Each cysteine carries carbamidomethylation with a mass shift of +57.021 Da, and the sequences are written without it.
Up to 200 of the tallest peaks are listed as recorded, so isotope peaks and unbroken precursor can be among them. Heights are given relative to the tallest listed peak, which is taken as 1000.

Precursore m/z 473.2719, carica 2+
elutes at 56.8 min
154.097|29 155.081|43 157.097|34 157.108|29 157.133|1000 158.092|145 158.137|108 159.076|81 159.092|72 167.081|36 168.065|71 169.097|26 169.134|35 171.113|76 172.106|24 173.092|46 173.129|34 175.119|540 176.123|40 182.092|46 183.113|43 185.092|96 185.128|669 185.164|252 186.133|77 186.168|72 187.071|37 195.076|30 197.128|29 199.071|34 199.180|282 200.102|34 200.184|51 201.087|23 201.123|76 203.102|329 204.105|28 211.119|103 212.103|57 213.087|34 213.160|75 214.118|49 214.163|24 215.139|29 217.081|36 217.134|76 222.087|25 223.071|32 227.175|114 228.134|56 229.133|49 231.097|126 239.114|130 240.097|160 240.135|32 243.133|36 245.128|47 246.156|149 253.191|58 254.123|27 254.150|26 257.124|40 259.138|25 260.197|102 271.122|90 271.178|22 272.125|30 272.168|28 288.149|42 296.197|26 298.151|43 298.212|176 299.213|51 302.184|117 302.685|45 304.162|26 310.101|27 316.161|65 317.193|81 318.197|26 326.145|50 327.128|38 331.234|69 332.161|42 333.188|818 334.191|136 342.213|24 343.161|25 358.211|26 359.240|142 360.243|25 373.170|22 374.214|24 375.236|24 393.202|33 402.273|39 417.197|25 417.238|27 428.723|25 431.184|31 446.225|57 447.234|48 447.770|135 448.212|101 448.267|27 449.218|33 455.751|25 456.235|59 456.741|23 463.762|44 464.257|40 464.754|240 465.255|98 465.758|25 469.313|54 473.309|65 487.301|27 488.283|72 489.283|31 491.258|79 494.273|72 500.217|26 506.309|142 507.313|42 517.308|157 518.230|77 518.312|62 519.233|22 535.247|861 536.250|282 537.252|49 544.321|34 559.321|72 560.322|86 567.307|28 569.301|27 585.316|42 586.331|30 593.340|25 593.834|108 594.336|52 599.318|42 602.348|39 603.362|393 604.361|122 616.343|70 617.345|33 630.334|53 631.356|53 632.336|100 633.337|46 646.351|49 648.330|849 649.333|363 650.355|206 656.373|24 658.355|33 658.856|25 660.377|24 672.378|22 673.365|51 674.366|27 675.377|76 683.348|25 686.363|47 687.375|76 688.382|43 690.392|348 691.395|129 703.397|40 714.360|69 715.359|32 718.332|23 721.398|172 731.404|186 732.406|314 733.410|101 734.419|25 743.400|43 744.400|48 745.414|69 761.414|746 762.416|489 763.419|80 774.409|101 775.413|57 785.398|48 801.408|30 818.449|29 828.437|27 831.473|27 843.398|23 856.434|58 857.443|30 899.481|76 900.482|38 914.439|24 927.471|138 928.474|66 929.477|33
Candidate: AIILSDGTR
Confidence in the match: 99%
PTMs: none | Calculated mass: 944.5291 Da | Mass error: +0.2 ppm | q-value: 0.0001 | Source protein: SH3b domain-containing protein (SPO2073, Q5LRQ2) | Organism: Ruegeria pomeroyi | Precursor neutral mass: 944.529 Da | Residues the ladder does not order: A1-I2, G7-T8
Peak assignments: y1-H2O (157.108), a2 (157.133), y1-NH3 (158.092), a2 13C (158.137), internal GT (159.076), internal LS-CO (173.129), y1 (175.119), y1 13C (176.123), internal LS-H2O (183.113), b2 (185.128), b2 13C (186.133), internal II-CO (199.180), internal II-CO 13C (200.184), internal LS (201.123), internal II (227.175), y2-NH3 (259.138), b3 (298.212), b3 13C (299.213), y3-NH3 (316.161), y3 (333.188), y3 13C (334.191), internal LSDG (373.170), y4-NH3 (431.184), y4 (448.212), y4 13C (449.218), p-NH3(2+) (464.754), p-NH3(2+) 13C (465.255), p-NH3(2+) 13C2 (465.758), y5 (535.247), y5 13C (536.250), y5 13C2 (537.252), y6 (648.330), y6 13C (649.333), y7-H2O (743.400), y7 (761.414), y7 13C (762.416), y7 13C2 (763.419)
Likely co-fragmented peptide: TEMRPVTEAAAIK/3 at m/z 472.92, with b2 (231.097), y2 (260.197), y3 (331.234), y4 (402.273), y5 (473.309), y6 (602.348), y7 (703.397), b6 (714.360)

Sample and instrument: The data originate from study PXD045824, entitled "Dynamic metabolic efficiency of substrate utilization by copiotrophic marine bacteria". Species listed for the study: Alteromonas macleodii and Ruegeria pomeroyi DSS-3. Digestion: trypsin. Data acquired on Orbitrap Fusion.